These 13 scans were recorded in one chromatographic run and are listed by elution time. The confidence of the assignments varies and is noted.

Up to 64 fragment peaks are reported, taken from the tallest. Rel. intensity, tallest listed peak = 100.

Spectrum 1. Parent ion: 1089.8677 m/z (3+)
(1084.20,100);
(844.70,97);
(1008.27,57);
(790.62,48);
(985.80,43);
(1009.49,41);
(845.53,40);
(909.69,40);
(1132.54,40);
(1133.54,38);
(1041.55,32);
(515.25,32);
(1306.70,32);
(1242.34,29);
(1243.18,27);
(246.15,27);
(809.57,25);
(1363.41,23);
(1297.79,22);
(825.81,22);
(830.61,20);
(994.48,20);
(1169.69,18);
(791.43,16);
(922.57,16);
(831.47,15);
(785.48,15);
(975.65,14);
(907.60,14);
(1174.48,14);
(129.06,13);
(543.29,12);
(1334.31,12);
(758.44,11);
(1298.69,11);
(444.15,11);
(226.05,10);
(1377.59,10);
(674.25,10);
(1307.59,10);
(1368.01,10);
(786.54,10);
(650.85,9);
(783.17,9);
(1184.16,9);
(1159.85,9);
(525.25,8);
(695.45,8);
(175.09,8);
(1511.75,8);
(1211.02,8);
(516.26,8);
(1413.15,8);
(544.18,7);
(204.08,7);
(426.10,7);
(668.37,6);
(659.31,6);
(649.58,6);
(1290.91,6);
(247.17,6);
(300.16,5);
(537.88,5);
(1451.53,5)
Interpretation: ATAAEVLKHQEETAHAPGQPLHCSTGSPGDVK isolated at M+1
How sure: 0.45
Alternative assignments: ATAAEVLKHQ(deam)EETAHAPGQPLHCSTGSPGDVK [0.25]; other [0.30]
Ions assigned, taking the likeliest candidate: 246.15: y2; 515.25: y5; 659.31: y7; 649.58: y13++; 790.62: y16++; 825.81: y17++; 1242.34: y24++; 444.15: b5; 543.29: b6; 844.70: b16++; 985.80: b19++; 1211.02: b23++; 129.06: y1-H2O; 226.05: b3-H2O; 426.10: b5-H2O; 525.25: b6-H2O or b10++; 1008.27: b30+++ or y29+++; 1297.79: y13 or y25-NH3++; 516.26: y5 isotope

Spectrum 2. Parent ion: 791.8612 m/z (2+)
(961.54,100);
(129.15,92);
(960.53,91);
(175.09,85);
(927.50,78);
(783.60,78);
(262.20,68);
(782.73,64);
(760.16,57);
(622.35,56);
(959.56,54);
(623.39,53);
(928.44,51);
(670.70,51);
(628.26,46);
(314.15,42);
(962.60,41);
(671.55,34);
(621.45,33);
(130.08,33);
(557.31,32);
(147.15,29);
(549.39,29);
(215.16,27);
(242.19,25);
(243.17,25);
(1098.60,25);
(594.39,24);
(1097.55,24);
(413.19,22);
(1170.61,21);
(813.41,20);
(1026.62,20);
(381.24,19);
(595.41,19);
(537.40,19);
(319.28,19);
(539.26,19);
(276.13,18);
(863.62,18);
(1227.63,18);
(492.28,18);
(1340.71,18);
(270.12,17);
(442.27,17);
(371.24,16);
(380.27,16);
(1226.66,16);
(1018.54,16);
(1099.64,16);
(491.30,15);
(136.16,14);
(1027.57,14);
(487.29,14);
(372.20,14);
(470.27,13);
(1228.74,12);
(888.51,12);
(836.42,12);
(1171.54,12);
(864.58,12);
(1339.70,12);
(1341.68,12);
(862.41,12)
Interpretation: VDVVGATQGQAGSC(triox)SR
How sure: 0.85
Alternative assignments: other [0.15]
Chemical formula: C60H103N21O27S; Intensity explained: 25%; Bond coverage: 8 of 15
Ions assigned: 175.09: y1; 262.20: y2; 628.26: y6; 813.41: y8; 215.16: b2; 314.15: b3; 470.27: b5; 1026.62: b11; 539.26: y5-H2O; 442.27: a5; 413.19: y3 or b4; 557.31: y5 or y11++; 1170.61: b13 or y12; 782.73: p-H2O++; 1027.57: b11 isotope

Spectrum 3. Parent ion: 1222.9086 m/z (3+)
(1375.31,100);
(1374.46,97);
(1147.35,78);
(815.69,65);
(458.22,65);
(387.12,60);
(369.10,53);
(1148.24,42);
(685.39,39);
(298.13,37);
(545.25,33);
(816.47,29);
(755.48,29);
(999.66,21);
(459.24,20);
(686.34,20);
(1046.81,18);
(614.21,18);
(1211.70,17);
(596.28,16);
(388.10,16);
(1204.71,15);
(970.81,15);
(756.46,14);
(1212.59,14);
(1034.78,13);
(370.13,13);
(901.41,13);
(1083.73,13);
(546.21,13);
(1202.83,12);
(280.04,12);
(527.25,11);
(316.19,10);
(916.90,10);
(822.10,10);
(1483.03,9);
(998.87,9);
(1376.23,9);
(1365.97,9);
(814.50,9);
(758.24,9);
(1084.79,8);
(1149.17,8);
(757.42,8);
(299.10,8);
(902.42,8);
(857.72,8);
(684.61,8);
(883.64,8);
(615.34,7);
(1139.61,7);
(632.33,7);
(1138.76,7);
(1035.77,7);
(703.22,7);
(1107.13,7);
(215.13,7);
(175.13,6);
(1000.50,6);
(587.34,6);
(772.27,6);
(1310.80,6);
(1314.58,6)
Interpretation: (carb)-ATTAASSASEPEVEPQAGPEAEGEEDEAKPAGVQRK
How sure: 0.35
Alternative assignments: other [0.65]
Ions assigned: 587.34: y5; 755.48: y7; 883.64: y8; 1083.73: y10; 822.10: y15++; 857.72: y16++; 970.81: y18++; 998.87: y19++; 1034.78: y20++; 1147.35: y22++; 1211.70: y23++; 1374.46: y26++ or b14; 756.46: y7 isotope; 1084.79: y10 isotope

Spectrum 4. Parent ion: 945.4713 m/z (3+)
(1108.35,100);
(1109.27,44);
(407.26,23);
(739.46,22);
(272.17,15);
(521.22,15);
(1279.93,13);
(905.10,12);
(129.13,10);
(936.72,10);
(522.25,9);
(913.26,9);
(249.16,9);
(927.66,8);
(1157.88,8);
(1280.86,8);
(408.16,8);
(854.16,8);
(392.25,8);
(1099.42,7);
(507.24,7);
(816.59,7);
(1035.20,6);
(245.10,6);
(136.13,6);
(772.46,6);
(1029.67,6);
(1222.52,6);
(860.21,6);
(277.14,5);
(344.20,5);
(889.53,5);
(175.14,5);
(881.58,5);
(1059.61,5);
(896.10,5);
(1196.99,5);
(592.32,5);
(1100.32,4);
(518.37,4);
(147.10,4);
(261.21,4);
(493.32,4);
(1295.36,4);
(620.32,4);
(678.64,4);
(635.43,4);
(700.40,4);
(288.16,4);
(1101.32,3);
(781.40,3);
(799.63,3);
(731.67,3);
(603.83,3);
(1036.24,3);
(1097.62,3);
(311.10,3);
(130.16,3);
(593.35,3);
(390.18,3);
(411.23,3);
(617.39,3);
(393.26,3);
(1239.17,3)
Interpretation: IYDEVPYEKVQDEEP(ox)QRPTGAQVK
How sure: 0.50
Alternative assignments: IYDEVPYEKVQDEEPQRP(ox)TGAQVK [0.10]; other [0.40]
Ions assigned, taking the likeliest candidate: 147.10: y1; 700.40: y7; 1097.62: y10; 678.64: y12++; 913.26: y16++; 1108.35: y19++; 739.46: y19+++; 1157.88: y20++; 1279.93: y22++; 277.14: b2; 392.25: b3; 521.22: b4; 620.32: b5; 1295.36: b22++; 129.13: y1-H2O; 249.16: a2; 136.13: Imm-Y; 393.26: b3 isotope

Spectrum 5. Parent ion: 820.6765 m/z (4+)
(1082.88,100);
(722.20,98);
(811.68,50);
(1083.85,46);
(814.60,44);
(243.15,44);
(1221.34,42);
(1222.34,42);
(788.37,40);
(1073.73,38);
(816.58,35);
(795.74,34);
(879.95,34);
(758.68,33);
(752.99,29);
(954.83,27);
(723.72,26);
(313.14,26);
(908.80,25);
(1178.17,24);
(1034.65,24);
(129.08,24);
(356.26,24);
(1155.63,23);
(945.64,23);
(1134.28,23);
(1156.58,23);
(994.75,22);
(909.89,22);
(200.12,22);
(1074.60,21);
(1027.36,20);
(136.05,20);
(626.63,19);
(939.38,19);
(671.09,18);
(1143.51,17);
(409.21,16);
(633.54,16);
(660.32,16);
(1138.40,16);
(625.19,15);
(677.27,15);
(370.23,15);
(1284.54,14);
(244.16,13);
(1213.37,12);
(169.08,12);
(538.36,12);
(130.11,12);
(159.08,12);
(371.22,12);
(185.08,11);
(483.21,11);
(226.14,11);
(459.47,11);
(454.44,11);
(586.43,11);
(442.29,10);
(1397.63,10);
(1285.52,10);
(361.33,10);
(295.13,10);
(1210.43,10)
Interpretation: QAILESPVSSCPPELANHPDAQHKPGTILTK isolated at M+1
How sure: 0.30
Alternative assignments: QAILESPVSSCPPELAN(deam)HPDAQHKPGTILTK [0.30]; QAILESPVSSCPPELANHPDAQ(deam)HKPGTILTK [0.20]; other [0.20]
Ions assigned, taking the likeliest candidate: 361.33: y3; 994.75: y9; 1082.88: y20++; 722.20: y20+++; 1221.34: y23++; 814.60: y23+++; 879.95: y25+++; 1027.36: y29+++; 200.12: b2; 313.14: b3; 811.68: b16++; 1143.51: b22++; 129.08: y1-H2O; 1073.73: y20-H2O++; 295.13: b3-H2O; 409.21: b4-NH3; 538.36: b5-NH3; 1134.28: y21++ or b22-H2O++

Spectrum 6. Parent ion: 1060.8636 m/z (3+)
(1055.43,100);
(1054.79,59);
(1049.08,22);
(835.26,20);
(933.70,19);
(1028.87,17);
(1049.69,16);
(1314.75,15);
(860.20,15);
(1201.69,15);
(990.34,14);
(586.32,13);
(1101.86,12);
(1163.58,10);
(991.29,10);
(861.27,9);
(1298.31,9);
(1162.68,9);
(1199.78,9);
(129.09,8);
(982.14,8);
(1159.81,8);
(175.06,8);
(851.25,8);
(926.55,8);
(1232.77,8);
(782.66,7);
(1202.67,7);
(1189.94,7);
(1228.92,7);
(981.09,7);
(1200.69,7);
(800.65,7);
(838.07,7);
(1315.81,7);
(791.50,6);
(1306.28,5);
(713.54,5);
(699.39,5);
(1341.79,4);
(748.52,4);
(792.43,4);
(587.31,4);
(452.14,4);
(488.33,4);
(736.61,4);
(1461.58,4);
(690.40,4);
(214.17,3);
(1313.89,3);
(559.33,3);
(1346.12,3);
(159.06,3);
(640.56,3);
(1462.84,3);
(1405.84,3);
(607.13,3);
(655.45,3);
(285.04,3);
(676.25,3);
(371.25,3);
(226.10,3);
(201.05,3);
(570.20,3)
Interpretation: QLQEAHRDFGPSSQHFLSTSVQLPWQR isolated at M+1
How sure: 0.55
Alternative assignments: QLQEAHRDFGPSSQ(deam)HFLSTSVQLPWQR [0.20]; other [0.25]
Ions assigned, taking the likeliest candidate: 175.06: y1; 586.32: y4; 699.39: y5; 926.55: y7; 1201.69: y10; 1314.75: y11; 1101.86: y19++; 1405.84: y24++; 570.20: b5; 640.56: b11++; 860.20: b15++; 933.70: b16++; 990.34: b17++; 1346.12: b24++; 690.40: b6-NH3; 981.09: b17-H2O++; 214.17: a2; 1054.79: p-H2O+++; 159.06: Imm-W; 587.31: y4 isotope; 1202.67: y10 isotope; 1315.81: y11 isotope

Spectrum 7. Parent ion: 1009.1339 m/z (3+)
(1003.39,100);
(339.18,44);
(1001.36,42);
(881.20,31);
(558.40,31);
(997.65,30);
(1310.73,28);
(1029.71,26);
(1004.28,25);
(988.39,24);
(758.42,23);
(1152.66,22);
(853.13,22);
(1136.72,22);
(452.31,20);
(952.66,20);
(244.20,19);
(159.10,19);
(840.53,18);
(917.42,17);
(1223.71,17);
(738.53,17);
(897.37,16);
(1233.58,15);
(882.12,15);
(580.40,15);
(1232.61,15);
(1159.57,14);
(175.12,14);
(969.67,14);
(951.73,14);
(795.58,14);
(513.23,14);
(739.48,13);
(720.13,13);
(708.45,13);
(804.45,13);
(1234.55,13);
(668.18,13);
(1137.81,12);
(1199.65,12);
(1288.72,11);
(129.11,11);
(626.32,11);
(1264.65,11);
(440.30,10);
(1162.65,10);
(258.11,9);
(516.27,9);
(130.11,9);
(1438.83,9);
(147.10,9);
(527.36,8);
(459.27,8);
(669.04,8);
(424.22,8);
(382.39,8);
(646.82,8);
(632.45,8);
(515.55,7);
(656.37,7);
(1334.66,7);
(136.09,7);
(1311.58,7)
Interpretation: QQREEMDLMAWGVDAGSVEQHINSHR isolated at M+2
How sure: 0.90
Chemical formula: C125H195N41O43S2; Intensity explained: 20%; Bond coverage: 10 of 25
Ions assigned: 175.12: y1; 513.23: y4; 626.32: y5; 382.39: y6++; 632.45: y11++; 1334.66: y12; 997.65: y18++; 917.42: b7; 459.27: b7++; 515.55: b8++; 1232.61: b10; 738.53: b12++; 881.20: b15++; 1199.65: b21++; 159.10: Imm-W

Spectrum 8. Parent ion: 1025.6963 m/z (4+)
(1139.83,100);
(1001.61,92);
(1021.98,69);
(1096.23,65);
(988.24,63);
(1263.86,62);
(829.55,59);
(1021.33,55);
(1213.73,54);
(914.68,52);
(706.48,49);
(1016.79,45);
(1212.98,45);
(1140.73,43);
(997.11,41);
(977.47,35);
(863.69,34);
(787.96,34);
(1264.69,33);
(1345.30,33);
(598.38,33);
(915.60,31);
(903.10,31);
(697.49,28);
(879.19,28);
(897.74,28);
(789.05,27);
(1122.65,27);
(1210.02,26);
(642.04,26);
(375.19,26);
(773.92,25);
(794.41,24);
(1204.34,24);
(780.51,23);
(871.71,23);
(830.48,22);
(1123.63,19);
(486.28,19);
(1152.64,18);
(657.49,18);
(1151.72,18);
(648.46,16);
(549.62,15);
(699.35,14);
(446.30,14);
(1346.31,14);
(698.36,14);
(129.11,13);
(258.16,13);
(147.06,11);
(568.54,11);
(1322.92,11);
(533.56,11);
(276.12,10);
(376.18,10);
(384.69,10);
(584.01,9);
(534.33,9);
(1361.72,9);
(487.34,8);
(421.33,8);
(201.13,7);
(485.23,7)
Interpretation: not identified

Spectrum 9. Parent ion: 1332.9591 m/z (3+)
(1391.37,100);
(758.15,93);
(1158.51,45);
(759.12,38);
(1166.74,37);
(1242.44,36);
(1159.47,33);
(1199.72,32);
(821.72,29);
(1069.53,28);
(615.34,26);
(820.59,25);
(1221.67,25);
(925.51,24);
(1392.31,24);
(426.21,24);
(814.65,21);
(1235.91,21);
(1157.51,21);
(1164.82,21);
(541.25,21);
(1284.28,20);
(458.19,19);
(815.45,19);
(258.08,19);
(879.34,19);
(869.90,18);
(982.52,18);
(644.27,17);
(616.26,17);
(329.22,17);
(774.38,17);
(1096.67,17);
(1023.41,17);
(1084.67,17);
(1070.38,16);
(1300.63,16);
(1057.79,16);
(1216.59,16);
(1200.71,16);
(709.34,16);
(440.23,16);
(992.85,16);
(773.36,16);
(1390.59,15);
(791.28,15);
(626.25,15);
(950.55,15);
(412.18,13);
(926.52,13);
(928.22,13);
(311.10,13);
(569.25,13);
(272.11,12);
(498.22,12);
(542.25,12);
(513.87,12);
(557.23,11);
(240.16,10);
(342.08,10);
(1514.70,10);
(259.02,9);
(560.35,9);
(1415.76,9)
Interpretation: EAQETCEPEAQPLEQ(deam)GAAEEVELPGTEERPVLSSQSK
How sure: 0.40
Alternative assignments: EAQETCEPEAQPLEQGAAEEVELPGTEERPVLSSQSK isolated at M+1 [0.35]; other [0.25]
Ions assigned, taking the likeliest candidate: 709.34: y13++; 1514.70: y14; 758.15: y14++; 1057.79: y19++; 1157.51: y22++; 1221.67: y23++; 1391.37: y26++; 329.22: b3; 458.19: b4; 791.28: b7; 1216.59: b11; 1242.44: b23++; 311.10: b3-H2O; 440.23: b4-H2O; 541.25: b5-H2O; 644.27: b6-H2O; 773.36: b7-H2O

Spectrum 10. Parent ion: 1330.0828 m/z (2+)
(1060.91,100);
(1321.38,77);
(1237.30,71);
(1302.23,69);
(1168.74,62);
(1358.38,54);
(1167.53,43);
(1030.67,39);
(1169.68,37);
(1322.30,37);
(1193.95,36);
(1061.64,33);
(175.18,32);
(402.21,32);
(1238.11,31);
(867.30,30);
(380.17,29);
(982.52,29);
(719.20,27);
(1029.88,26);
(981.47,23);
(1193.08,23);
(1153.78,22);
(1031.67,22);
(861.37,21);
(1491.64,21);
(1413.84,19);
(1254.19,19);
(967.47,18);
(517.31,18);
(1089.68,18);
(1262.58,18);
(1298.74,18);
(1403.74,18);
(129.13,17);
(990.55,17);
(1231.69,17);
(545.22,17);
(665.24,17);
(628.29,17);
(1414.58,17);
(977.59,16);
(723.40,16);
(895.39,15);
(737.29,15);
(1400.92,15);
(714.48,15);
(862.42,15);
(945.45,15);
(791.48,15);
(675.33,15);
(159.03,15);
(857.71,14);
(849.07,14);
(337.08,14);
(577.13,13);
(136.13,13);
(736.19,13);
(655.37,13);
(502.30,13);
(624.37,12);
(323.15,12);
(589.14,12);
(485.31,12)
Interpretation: ANHGPGMAMNWPQFEEWSADLNR isolated at M+1
How sure: 0.85
Alternative assignments: other [0.15]
Chemical formula: C116H164N34O35S2; Intensity explained: 32%; Bond coverage: 13 of 22
Ions assigned: 175.18: y1; 402.21: y3; 675.33: y6; 861.37: y7; 990.55: y8; 1491.64: y12; 1168.74: y20++; 1237.30: y21++; 323.15: b3; 380.17: b4; 665.24: b7; 736.19: b8; 867.30: b9; 981.47: b10; 1167.53: b11; 719.20: b8-NH3; 517.31: y4 or b6-NH3; 159.03: Imm-W; 862.42: y7 isotope

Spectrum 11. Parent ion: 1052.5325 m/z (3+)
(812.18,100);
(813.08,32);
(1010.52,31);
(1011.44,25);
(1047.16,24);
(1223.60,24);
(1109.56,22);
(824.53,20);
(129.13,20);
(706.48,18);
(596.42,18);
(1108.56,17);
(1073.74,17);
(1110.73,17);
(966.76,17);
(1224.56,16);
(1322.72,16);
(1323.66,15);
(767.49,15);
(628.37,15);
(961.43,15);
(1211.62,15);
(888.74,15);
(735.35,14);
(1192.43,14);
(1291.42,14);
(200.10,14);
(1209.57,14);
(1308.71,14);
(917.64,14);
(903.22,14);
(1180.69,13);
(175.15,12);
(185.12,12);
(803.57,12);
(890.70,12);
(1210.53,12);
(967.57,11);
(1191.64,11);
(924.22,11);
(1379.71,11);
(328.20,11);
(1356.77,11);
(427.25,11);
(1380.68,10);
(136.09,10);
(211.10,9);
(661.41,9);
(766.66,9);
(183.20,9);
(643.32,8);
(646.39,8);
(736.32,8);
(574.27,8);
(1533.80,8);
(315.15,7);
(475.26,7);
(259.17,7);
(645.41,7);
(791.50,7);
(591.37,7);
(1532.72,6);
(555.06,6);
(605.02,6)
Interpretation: YNREGDLLFTVAKDPIVN(deam)VWYSVNGER
How sure: 0.80
Alternative assignments: other [0.20]
Ions assigned: 175.15: y1; 475.26: y4; 574.27: y5; 661.41: y6; 824.53: y7; 1010.52: y8; 1109.56: y9; 1224.56: y10; 1323.66: y11; 1533.80: y13; 767.49: y13++; 1211.62: y21++; 735.35: b6; 961.43: b8; 1108.56: b9; 1209.57: b10; 1308.71: b11; 1379.71: b12; 812.18: b14++; 966.76: b17++; 1073.74: b19++; 643.32: y6-H2O; 1191.64: b10-H2O; 136.09: Imm-Y; 736.32: b6 isotope; 1011.44: y8 isotope; 1110.73: y9 isotope; 1210.53: b10 isotope; 1380.68: b12 isotope

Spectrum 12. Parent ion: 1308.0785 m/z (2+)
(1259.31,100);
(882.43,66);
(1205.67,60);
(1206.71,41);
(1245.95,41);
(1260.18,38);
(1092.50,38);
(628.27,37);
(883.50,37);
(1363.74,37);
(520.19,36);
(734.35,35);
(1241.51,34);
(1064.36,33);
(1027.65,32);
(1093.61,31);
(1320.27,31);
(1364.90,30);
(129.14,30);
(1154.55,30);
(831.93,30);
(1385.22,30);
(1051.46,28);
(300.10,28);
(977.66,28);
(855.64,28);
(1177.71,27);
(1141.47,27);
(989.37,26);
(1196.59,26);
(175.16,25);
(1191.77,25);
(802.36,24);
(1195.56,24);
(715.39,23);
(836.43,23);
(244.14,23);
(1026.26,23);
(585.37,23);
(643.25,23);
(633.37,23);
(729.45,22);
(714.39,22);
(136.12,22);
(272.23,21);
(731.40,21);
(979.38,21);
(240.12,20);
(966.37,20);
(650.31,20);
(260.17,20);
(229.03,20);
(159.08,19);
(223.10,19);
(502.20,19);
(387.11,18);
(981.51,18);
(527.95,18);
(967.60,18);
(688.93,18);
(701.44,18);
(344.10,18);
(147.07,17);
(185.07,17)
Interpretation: IWEREPAPLLSAQYETLS(ph)DSDD
How sure: 0.70
Alternative assignments: IWEREPAPLLSAQYETLSDS(ph)DD [0.20]
Ions assigned, taking the likeliest candidate: 300.10: b2; 585.37: b4; 714.39: b5; 882.43: b7; 979.38: b8; 1092.50: b9; 1205.67: b10; 1363.74: b12; 1241.51: b21++; 520.19: y5-H3PO4; 734.35: y7-H3PO4; 1026.26: y9-H3PO4; 1154.55: y10-H3PO4; 272.23: a2; 1177.71: a10; 1259.31: p-H3PO4++; 136.12: Imm-Y; 159.08: Imm-W; 883.50: b7 isotope; 1093.61: b9 isotope; 1206.71: b10 isotope; 1364.90: b12 isotope

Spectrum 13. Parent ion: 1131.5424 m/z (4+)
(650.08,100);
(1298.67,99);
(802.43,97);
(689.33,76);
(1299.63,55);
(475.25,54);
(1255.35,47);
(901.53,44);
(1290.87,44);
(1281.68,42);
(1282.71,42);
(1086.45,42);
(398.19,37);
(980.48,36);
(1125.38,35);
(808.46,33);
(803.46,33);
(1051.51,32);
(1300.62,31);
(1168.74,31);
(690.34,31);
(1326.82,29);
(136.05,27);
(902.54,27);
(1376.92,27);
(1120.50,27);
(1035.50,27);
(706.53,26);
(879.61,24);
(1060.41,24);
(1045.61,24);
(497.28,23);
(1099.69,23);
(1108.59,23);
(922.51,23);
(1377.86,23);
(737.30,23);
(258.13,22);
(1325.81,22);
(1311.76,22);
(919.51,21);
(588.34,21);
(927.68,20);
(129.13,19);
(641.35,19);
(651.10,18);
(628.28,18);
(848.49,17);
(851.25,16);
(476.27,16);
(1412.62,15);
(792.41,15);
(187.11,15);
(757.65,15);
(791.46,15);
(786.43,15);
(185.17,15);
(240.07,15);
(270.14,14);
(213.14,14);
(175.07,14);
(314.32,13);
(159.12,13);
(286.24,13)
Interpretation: unassigned

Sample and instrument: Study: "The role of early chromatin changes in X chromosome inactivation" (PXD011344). The sample was prepared from Mus musculus. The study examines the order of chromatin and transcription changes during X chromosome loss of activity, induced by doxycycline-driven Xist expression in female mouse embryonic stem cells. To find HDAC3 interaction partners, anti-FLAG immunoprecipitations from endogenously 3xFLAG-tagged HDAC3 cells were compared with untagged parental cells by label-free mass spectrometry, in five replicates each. Sample conditions: strain: TX1072 female embryonic stem cell line or derived clone; material: embryonic stem cell nuclear extract; extract: anti-FLAG immunoprecipitation, on-bead digest. The digest was prepared with trypsin. Fragmentation was carried out by HCD, with Orbitrap Fusion as the instrument. The fragment scans are low resolution (about ±0.5 m/z).